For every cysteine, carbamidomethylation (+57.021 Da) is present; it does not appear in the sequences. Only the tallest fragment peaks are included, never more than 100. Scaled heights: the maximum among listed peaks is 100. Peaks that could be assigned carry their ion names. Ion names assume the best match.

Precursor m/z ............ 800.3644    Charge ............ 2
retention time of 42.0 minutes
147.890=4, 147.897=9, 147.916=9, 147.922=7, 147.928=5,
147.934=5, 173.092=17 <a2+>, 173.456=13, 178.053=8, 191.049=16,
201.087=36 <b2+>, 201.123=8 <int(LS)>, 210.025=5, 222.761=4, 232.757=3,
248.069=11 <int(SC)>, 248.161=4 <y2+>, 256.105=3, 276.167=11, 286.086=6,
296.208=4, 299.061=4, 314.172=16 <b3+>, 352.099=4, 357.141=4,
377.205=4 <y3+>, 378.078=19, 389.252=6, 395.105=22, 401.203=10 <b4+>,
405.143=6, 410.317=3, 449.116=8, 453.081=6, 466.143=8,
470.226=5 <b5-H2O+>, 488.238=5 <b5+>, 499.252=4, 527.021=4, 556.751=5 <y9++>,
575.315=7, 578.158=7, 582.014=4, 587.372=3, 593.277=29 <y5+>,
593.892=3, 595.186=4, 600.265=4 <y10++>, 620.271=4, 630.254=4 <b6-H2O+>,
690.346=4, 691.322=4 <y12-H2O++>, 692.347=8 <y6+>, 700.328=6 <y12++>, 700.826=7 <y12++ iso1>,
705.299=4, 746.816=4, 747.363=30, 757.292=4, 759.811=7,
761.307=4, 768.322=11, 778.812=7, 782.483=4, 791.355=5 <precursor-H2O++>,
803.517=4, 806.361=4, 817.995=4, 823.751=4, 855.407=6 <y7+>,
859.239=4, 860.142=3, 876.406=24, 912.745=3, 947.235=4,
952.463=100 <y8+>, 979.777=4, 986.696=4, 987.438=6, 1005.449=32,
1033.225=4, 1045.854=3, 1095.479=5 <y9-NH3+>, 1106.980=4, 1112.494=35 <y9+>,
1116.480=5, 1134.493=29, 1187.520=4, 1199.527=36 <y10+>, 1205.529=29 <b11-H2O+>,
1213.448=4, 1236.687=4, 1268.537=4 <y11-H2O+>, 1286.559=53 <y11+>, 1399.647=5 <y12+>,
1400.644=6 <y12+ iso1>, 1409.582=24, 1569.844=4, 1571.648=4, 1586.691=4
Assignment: AELSSCPYVSEETK (almost certain, 99%)
Monoisotopic mass: 1598.7134 Da
Intensity explained: 48%
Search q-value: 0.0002
From protein: Carbon monoxide dehydrogenase/acetyl-CoA synthase large subunit (acsC, A0A916KM56)
Residues: 37-50
Species: Dehalococcoides mccartyi

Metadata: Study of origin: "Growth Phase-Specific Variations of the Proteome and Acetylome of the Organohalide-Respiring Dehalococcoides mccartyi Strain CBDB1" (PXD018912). The analysed material came from Dehalococcoides mccartyi CBDB1. Protein cleavage by trypsin.